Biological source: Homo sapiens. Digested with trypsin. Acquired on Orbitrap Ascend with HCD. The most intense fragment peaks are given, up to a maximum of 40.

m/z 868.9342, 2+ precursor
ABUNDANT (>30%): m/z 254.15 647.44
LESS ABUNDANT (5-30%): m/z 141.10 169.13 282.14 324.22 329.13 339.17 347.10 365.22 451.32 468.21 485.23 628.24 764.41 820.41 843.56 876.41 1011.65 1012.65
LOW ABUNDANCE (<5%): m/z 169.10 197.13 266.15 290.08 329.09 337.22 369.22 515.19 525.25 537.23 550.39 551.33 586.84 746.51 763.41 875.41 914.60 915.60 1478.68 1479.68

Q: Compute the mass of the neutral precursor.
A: Take the m/z, subtract 1.00728, multiply what remains by 2, and you get 1735.854 Da.

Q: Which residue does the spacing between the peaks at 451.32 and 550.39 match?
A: Spacing 99.07 -> valine (V), residue mass 99.07.

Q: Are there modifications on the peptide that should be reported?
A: Yes. To report: acetylation on the N-terminus, phosphorylation on S2, carbamidomethylation on C6 and a TMTpro tag on K13.

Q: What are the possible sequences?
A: (+42.01)-AS(+79.97)VGEC(+57.02)PAPVPVK(+304.21) [firm]

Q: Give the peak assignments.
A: 141.10 = internal-PA-CO | 169.10 = internal-PA | 169.13 = internal-PV-CO | 197.13 = internal-PV | 266.15 = internal-PAP | 282.14 = b3-H3PO4 | 290.08 = internal-EC(+57.02) | 329.09 = internal-GEC(+57.02)-H2O | 329.13 = internal-C(+57.02)PA | 339.17 = b4-H3PO4 | 347.10 = internal-GEC(+57.02) | 365.22 = internal-PAPV | 451.32 = y1 | 468.21 = b5-H3PO4 | 550.39 = y2 | 628.24 = b6-H3PO4 | 647.44 = y3 | 746.51 = y4 | 843.56 = y5 | 914.60 = y6 | 1011.65 = y7

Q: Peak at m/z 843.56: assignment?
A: Peak at m/z 843.56, assigned y5: the last 5 residues (PVPVK), charge 1+.